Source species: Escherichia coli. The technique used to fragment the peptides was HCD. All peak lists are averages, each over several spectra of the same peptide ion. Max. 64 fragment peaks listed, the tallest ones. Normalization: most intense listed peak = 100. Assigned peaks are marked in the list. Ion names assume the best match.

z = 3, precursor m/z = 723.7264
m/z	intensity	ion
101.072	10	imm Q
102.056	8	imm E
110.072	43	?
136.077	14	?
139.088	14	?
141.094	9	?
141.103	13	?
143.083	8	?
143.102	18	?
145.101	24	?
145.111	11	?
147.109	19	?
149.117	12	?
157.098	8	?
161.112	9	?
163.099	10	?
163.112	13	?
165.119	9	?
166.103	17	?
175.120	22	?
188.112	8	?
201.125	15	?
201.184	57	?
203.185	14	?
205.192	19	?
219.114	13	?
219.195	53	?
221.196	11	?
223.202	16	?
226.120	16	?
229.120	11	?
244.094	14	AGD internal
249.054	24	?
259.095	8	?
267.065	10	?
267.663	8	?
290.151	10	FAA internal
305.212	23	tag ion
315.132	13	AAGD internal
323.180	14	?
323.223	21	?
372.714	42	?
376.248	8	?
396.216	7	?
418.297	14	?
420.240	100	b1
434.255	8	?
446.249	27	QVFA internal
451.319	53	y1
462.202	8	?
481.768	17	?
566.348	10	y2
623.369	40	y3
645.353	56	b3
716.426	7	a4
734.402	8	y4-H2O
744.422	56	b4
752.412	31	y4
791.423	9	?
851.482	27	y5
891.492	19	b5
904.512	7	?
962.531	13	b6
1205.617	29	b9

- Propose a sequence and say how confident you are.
  * [iTRAQ8plex]-DPQVFAAGDIVEGDK[iTRAQ8plex] - secure, 99%

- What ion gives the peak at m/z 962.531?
  m/z 962.531 is labelled b6, which refers to the first 6 residues (DPQVFA), charge 1+.